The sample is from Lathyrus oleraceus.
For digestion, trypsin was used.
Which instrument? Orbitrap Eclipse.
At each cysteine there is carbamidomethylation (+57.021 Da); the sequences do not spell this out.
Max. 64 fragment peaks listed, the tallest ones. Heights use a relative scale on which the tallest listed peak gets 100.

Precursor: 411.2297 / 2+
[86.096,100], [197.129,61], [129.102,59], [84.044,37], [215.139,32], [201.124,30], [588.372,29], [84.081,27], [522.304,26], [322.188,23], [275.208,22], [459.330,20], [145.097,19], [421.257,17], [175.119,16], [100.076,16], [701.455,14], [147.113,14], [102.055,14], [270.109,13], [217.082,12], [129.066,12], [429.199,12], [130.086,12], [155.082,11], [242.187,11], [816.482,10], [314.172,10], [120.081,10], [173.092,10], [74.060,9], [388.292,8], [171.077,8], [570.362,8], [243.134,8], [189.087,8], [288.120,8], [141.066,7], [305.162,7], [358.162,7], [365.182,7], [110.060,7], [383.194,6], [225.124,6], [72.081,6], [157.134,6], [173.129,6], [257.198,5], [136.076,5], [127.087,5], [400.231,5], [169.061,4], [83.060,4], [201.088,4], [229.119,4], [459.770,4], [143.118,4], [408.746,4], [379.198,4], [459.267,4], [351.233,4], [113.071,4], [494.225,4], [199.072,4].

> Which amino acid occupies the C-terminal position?
Arginine [R].

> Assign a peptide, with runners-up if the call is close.
1) EGLTVFR (good, 95%)

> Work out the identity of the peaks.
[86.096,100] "L/I immonium", [197.129,61] "?", [129.102,59] "?", [84.044,37] "E-H2O immonium", [215.139,32] "?", [201.124,30] "?", [588.372,29] "?", [84.081,27] "?", [522.304,26] "y4", [322.188,23] "y2", [275.208,22] "?", [459.330,20] "?", [145.097,19] "?", [421.257,17] "y3", [175.119,16] "y1", [100.076,16] "?", [701.455,14] "?", [147.113,14] "?", [102.055,14] "a1", [270.109,13] "?", [217.082,12] "?", [129.066,12] "?", [429.199,12] "?", [130.086,12] "?", [155.082,11] "?", [242.187,11] "?", [816.482,10] "?", [314.172,10] "?", [120.081,10] "F immonium", [173.092,10] "?", [74.060,9] "T immonium", [388.292,8] "?", [171.077,8] "?", [570.362,8] "?", [243.134,8] "?", [189.087,8] "?", [288.120,8] "?", [141.066,7] "?", [305.162,7] "y2-NH3", [358.162,7] "?", [365.182,7] "?", [110.060,7] "?", [383.194,6] "b4-H2O", [225.124,6] "?", [72.081,6] "V immonium", [157.134,6] "?", [173.129,6] "?", [257.198,5] "?", [136.076,5] "?", [127.087,5] "?", [400.231,5] "?", [169.061,4] "b2-H2O", [83.060,4] "?", [201.088,4] "?", [229.119,4] "?", [459.770,4] "?", [143.118,4] "?", [408.746,4] "?", [379.198,4] "?", [459.267,4] "?", [351.233,4] "?", [113.071,4] "?", [494.225,4] "?", [199.072,4] "?".
Likely interfering peptide: ELATDIEALKK/3 at m/z 410.90, with 147.113: y1 | 243.134: b2 | 275.208: y2 | 314.172: b3 | 388.292: y3 | 459.330: y4 | 588.372: y5 | 701.455: y6 | 816.482: y7